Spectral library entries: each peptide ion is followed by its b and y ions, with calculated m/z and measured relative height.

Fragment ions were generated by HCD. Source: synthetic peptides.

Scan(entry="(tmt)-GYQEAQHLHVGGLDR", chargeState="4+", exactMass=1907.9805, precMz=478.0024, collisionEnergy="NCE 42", mz_array=np.array([517.273, 450.255, 287.192, 175.119, 578.314, 616.341, 753.400, 707.356, 460.251, 866.484, 906.452, 377.204, 522.259, 778.393, 290.146, 403.230, 502.275, 1003.543, 578.801, 1043.511, 335.186, 433.746]), intensity_array=np.array([100, 87, 80, 74, 37, 37, 36, 20, 17, 15, 15, 12, 9, 9, 7, 4, 4, 3, 2, 2, 1, 1]), label=["y5", "b2", "b1", "y1", "b3", "y6", "y7", "b4", "y4", "y8", "b6", "y7(2+)", "b7(2+)", "b5", "y2", "y3", "y9(2+)", "y9", "b8(2+)", "b7", "y9(3+)", "y8(2+)"])

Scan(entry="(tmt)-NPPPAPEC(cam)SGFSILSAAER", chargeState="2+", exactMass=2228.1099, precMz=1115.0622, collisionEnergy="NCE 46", mz_array=np.array([344.213, 175.119, 441.266, 1297.620, 1050.558, 1137.590, 846.468, 1523.716, 533.268, 646.352, 706.409, 446.236, 759.436, 1691.806, 993.536, 1426.663, 1594.753, 375.199, 304.162, 538.319, 932.504, 1788.859, 894.933]), intensity_array=np.array([100, 35, 33, 22, 20, 20, 18, 17, 16, 16, 15, 14, 10, 9, 8, 8, 6, 5, 3, 2, 2, 2, 1]), label=["b1", "y1", "b2", "y12", "y10", "y11", "y8", "y14", "y5", "y6", "b5", "y4", "y7", "y16", "y9", "y13", "y15", "y3", "y2", "b3", "b7", "y17", "y17(2+)"])

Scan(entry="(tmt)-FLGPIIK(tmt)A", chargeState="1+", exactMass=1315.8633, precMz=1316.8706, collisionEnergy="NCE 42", mz_array=np.array([377.239, 547.344, 490.323, 447.313, 757.481, 560.397, 644.397, 827.555, 770.534, 870.565]), intensity_array=np.array([100, 67, 44, 20, 19, 14, 10, 7, 5, 2]), label=["b1", "b3", "b2", "y2", "b5", "y3", "b4", "y6", "y5", "b6"])

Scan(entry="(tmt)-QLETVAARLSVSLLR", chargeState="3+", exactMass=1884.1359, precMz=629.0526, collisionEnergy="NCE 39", mz_array=np.array([175.119, 742.935, 358.229, 799.477, 643.401, 600.355, 674.420, 701.403, 856.019, 787.504, 800.472, 549.827, 764.464, 471.313, 488.319, 587.388, 649.885, 699.419, 707.922, 871.509, 288.203, 472.306, 592.877, 507.825, 543.343, 606.369, 942.546, 401.287]), intensity_array=np.array([100, 32, 25, 25, 24, 22, 22, 20, 17, 16, 16, 15, 15, 12, 9, 7, 7, 6, 6, 6, 4, 4, 4, 3, 3, 3, 3, 2]), label=["y1", "b12(2+)", "b1", "b13(2+)", "y12(2+)", "b3", "y6", "b4", "b14(2+)", "y7", "b5", "b8(2+)", "y14(2+)", "b2", "y4", "y5", "b10(2+)", "b11(2+)", "y13(2+)", "b6", "y2", "y8(2+)", "y11(2+)", "y9(2+)", "y10(2+)", "b9(2+)", "b7", "y3"])

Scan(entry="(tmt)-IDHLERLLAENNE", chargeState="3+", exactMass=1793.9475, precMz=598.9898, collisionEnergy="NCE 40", mz_array=np.array([458.281, 610.372, 710.411, 497.288, 645.890, 767.433, 595.340, 553.830, 148.060, 298.174, 343.254, 262.103, 419.237, 824.454, 708.424, 837.467, 354.716, 376.146]), intensity_array=np.array([100, 54, 54, 46, 44, 37, 33, 28, 21, 21, 14, 7, 6, 6, 5, 5, 4, 1]), label=["b2", "b8(2+)", "b10(2+)", "b6(2+)", "b9(2+)", "b11(2+)", "b3", "b7(2+)", "y1", "b3(2+)", "b1", "y2", "b5(2+)", "b12(2+)", "b4", "b5", "b4(2+)", "y3"])

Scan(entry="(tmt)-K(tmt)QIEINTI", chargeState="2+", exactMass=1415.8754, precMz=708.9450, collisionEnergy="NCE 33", mz_array=np.array([592.874, 479.310, 643.398, 535.852, 957.613, 233.150, 1070.697, 587.428, 715.487, 828.571, 1184.740, 347.193, 132.102]), intensity_array=np.array([100, 77, 61, 53, 12, 10, 7, 6, 5, 4, 4, 3, 1]), label=["b6(2+)", "b4(2+)", "b7(2+)", "b5(2+)", "b4", "y2", "b5", "b1", "b2", "b3", "b6", "y3", "y1"])

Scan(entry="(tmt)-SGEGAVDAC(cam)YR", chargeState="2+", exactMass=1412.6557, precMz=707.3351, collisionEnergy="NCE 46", mz_array=np.array([569.250, 631.325, 175.119, 845.420, 560.288, 503.266, 317.202, 338.182, 730.393, 374.224, 911.404, 498.213, 916.457, 684.277, 783.345, 1097.468, 854.383, 1040.447, 1076.488]), intensity_array=np.array([100, 70, 58, 57, 47, 26, 18, 17, 14, 10, 10, 7, 7, 6, 4, 4, 2, 2, 1]), label=["y4", "b5", "y1", "b7", "b4", "b3", "b1", "y2", "b6", "b2", "y8", "y3", "b8", "y5", "y6", "y10", "y7", "y9", "b9"])

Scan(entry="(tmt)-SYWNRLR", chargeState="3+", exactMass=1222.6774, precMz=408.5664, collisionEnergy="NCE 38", mz_array=np.array([175.119, 317.202, 480.266, 288.203, 468.748, 372.717, 454.248, 525.290, 222.656, 279.677, 666.345, 780.388, 558.347, 444.304, 744.426]), intensity_array=np.array([100, 73, 48, 30, 14, 9, 9, 8, 6, 5, 5, 4, 2, 1, 1]), label=["y1", "b1", "b2", "y2", "b5(2+)", "y5(2+)", "y6(2+)", "b6(2+)", "y3(2+)", "y4(2+)", "b3", "b4", "y4", "y3", "y5"])

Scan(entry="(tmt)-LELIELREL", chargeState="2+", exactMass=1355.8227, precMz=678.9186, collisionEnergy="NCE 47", mz_array=np.array([472.297, 585.381, 530.330, 417.246, 343.254, 698.465, 827.508, 772.456, 885.540, 132.102, 1014.583, 659.372, 261.145, 548.850, 940.592]), intensity_array=np.array([100, 81, 40, 39, 34, 32, 27, 9, 9, 7, 7, 6, 3, 3, 3]), label=["b2", "b3", "y4", "y3", "b1", "b4", "b5", "y6", "y7", "y1", "y8", "y5", "y2", "b7(2+)", "b6"])

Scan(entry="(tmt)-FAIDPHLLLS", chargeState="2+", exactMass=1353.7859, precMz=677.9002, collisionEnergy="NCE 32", mz_array=np.array([676.387, 455.753, 512.295, 568.837, 679.414, 773.440, 110.071, 625.379, 910.498, 377.239, 448.276, 561.360, 219.134, 582.361]), intensity_array=np.array([100, 77, 44, 22, 14, 14, 13, 4, 4, 3, 3, 3, 2, 1]), label=["b4", "b6(2+)", "b7(2+)", "b8(2+)", "y6", "b5", "immonium H", "b9(2+)", "b6", "b1", "b2", "b3", "y2", "y5"])

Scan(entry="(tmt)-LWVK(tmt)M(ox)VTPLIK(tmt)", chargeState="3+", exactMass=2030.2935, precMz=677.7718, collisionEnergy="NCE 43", mz_array=np.array([376.276, 699.497, 343.254, 489.360, 493.334, 529.334, 628.402, 800.544, 602.444, 566.851, 828.520, 666.909, 899.613, 985.660, 350.252]), intensity_array=np.array([100, 71, 68, 44, 36, 33, 19, 14, 7, 6, 5, 4, 4, 4, 2]), label=["y1", "y4", "b1", "y2", "b4(2+)", "b2", "b3", "y5", "y3", "b5(2+)", "b10(2+)", "b7(2+)", "y6", "b4", "y4(2+)"])